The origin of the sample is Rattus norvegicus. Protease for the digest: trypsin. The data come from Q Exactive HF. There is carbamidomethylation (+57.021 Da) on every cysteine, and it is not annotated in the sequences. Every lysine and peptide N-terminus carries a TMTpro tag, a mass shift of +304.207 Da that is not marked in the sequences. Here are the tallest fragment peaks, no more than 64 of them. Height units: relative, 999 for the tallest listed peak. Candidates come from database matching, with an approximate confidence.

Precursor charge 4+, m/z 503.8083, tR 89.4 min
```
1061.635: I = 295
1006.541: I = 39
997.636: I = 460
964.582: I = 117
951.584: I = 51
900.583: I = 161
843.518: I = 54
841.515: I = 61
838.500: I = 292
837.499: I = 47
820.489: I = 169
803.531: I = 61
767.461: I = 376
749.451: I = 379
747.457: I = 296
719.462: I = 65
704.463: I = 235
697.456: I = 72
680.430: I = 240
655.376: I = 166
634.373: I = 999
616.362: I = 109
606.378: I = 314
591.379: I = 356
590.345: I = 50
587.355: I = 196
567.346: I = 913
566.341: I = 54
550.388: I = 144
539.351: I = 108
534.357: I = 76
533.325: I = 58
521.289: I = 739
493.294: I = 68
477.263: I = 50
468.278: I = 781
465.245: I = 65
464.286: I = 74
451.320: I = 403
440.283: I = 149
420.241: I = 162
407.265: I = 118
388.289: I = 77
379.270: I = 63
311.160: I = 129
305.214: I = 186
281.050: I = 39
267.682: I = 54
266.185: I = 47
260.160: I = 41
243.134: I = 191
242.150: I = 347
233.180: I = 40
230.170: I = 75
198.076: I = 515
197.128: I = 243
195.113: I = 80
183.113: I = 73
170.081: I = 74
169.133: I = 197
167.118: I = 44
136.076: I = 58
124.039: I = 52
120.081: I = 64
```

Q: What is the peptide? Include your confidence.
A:
1) YVISAIPPVLGM[Oxidation]K: 0.99

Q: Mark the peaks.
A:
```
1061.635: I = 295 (y7)
1006.541: I = 39 (unassigned)
997.636: I = 460 (y7-CH4SO)
964.582: I = 117 (y6)
951.584: I = 51 (b6)
900.583: I = 161 (y6-CH4SO)
843.518: I = 54 (unassigned)
841.515: I = 61 (unassigned)
838.500: I = 292 (b5)
837.499: I = 47 (unassigned)
820.489: I = 169 (b5-H2O)
803.531: I = 61 (y5-CH4SO)
767.461: I = 376 (b4)
749.451: I = 379 (b4-H2O)
747.457: I = 296 (unassigned)
719.462: I = 65 (unassigned)
704.463: I = 235 (y4-CH4SO)
697.456: I = 72 (unassigned)
680.430: I = 240 (b3)
655.376: I = 166 (y3)
634.373: I = 999 (unassigned)
616.362: I = 109 (unassigned)
606.378: I = 314 (unassigned)
591.379: I = 356 (y3-CH4SO)
590.345: I = 50 (unassigned)
587.355: I = 196 (unassigned)
567.346: I = 913 (b2)
566.341: I = 54 (unassigned)
550.388: I = 144 (unassigned)
539.351: I = 108 (a2)
534.357: I = 76 (y2-CH4SO)
533.325: I = 58 (unassigned)
521.289: I = 739 (unassigned)
493.294: I = 68 (unassigned)
477.263: I = 50 (unassigned)
468.278: I = 781 (b1)
465.245: I = 65 (unassigned)
464.286: I = 74 (internal PPVLG)
451.320: I = 403 (y1)
440.283: I = 149 (a1)
420.241: I = 162 (unassigned)
407.265: I = 118 (internal IPPV)
388.289: I = 77 (unassigned)
379.270: I = 63 (unassigned)
311.160: I = 129 (unassigned)
305.214: I = 186 (tag ion)
281.050: I = 39 (unassigned)
267.682: I = 54 (unassigned)
266.185: I = 47 (unassigned)
260.160: I = 41 (unassigned)
243.134: I = 191 (unassigned)
242.150: I = 347 (unassigned)
233.180: I = 40 (unassigned)
230.170: I = 75 (unassigned)
198.076: I = 515 (unassigned)
197.128: I = 243 (unassigned)
195.113: I = 80 (unassigned)
183.113: I = 73 (unassigned)
170.081: I = 74 (unassigned)
169.133: I = 197 (unassigned)
167.118: I = 44 (unassigned)
136.076: I = 58 (imm Y)
124.039: I = 52 (unassigned)
120.081: I = 64 (unassigned)
```

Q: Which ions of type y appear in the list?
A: y1, y3, y6 and y7.

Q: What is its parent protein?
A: Amine oxidase [flavin-containing] B (Maob, P19643), residues 259 to 271.

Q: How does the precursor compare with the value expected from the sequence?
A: theoretical_mz=503.8082; error=+0.2 ppm.